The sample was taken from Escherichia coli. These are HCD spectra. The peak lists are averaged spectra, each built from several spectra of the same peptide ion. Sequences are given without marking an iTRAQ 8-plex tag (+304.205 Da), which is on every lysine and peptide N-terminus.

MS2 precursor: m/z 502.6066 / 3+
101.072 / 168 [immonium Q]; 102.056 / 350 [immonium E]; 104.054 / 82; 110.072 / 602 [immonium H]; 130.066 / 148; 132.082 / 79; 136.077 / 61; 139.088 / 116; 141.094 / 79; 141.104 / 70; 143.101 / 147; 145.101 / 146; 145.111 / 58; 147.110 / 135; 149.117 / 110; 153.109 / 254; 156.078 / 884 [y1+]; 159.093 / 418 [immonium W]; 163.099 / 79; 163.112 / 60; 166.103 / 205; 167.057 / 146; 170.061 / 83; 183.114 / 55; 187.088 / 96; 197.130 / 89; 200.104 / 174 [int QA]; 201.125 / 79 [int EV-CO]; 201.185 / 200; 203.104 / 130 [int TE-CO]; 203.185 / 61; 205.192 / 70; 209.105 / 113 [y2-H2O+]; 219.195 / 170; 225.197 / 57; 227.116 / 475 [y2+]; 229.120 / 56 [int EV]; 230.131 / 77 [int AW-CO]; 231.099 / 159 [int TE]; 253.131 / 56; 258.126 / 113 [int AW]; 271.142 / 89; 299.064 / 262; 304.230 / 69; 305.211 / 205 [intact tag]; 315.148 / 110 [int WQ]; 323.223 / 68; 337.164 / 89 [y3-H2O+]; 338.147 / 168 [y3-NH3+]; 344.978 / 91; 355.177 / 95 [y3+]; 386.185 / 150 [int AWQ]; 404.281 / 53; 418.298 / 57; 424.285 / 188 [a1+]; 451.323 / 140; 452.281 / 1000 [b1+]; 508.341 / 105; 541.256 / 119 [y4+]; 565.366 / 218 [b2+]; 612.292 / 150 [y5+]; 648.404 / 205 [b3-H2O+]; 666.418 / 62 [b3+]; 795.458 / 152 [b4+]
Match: FITEVAWQAH
Probability: 0.99
PTMs: only the fixed ones; Share of listed intensity explained: 64%; Bonds covered: 9 of 9; Taxon: Escherichia coli